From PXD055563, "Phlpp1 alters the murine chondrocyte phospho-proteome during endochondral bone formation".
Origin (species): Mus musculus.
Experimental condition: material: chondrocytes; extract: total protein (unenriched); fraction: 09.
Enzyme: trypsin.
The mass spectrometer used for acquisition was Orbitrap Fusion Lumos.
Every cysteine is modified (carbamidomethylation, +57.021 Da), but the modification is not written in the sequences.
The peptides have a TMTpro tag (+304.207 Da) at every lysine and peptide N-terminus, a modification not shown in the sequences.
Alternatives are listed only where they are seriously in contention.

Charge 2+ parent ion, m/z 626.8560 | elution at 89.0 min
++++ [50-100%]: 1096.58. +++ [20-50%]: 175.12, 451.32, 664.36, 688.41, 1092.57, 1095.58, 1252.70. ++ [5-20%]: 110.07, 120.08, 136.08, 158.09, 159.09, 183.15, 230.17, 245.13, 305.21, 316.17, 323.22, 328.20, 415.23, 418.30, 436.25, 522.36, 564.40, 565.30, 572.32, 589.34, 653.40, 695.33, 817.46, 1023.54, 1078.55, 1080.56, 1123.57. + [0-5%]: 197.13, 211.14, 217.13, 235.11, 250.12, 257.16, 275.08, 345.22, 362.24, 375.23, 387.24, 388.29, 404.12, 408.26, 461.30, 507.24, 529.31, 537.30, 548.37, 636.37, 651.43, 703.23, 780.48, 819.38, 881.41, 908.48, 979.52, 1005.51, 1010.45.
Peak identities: {"imm. F": 120.08, "y_1-NH3": 158.09, "y_1": 175.12, "y_2-NH3": 257.16, "intact tag": 305.21, "int. PFA": 316.17, "y_3-NH3": 328.20, "y_3": 345.22, "a_1": 408.26, "int. VPFA": 415.23, "b_1": 436.25, "a_2": 537.30, "b_2": 565.30, "y_5-NH3": 572.32, "y_5": 589.34, "a_3": 636.37, "b_3": 664.36, "y_6": 688.41, "y_7": 817.46, "b_5": 908.48, "b_6": 979.52, "p": 1252.70}
Call: MEVPFAVR (confident)
Modifications: only the fixed ones
Theoretical neutral mass: 1251.6970 Da
Cleavages seen: 6 of 7
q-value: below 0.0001
Protein's organism: Mus musculus
Observed mass: 1251.697 Da
Stretches of unproven order: P4-F5